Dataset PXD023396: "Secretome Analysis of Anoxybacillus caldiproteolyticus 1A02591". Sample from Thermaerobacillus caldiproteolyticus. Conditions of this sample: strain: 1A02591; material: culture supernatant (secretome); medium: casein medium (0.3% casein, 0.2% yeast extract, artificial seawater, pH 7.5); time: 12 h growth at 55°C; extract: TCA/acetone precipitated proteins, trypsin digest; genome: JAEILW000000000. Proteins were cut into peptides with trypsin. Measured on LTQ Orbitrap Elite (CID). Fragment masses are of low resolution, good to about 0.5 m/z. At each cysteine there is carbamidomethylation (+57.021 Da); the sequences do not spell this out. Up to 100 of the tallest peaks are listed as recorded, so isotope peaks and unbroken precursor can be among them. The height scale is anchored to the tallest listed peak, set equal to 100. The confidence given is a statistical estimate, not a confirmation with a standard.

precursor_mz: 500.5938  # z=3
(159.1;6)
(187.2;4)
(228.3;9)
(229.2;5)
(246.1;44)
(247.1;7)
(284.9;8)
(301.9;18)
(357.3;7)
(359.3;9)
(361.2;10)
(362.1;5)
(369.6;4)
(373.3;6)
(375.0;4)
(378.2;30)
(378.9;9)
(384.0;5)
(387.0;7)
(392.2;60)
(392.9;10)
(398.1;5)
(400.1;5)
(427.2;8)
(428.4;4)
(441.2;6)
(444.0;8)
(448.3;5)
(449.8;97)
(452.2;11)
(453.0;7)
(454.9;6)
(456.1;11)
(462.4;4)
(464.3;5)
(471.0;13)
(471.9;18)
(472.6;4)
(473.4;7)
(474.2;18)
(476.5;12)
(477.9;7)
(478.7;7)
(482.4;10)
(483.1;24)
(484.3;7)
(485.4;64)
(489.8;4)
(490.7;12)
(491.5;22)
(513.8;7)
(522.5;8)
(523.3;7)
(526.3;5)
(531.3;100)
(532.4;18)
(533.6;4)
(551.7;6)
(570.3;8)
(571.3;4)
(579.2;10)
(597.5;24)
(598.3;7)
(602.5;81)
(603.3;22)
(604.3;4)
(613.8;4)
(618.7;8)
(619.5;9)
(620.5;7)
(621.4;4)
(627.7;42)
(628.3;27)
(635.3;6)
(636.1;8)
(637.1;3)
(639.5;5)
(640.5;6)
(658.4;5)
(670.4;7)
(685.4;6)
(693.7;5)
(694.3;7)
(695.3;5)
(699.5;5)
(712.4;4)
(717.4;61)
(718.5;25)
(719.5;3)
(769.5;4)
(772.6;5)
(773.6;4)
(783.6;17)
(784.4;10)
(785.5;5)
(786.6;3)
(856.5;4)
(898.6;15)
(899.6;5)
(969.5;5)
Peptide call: LFHQAWDAGIDVK
P(correct): 0.99
Mods: none | Formula: C70H102N18O19 | Calculated monoisotopic mass: 1498.7569 Da | Backbone bonds with an ion: 9 of 12 | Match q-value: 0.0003 | Protein match: Histidinol-phosphatase (HNR31_000012, A0A7V9Z3E1) | Position in protein: 69-81
Annotation: 159.1: imm(W) | 228.3: y2-H2O | 246.1: y2 | 301.9: y6 2+ | 359.3: y7 2+ | 361.2: y3 | 392.2: b6 2+ | 398.1: b3 | 449.8: b7 2+ | 452.2: y8 2+ | 474.2: y4 | 476.5: b8-H2O 2+ | 485.4: b8 2+ | 526.3: b4 | 531.3: y5 | 532.4: y5 isotope | 570.3: b10 2+ | 597.5: b5 | 598.3: b5 isotope | 602.5: y6 | 603.3: y6 isotope | 627.7: b11 2+ | 717.4: y7 | 718.5: y7 isotope | 783.6: b6 | 898.6: b7 | 899.6: b7 isotope | 969.5: b8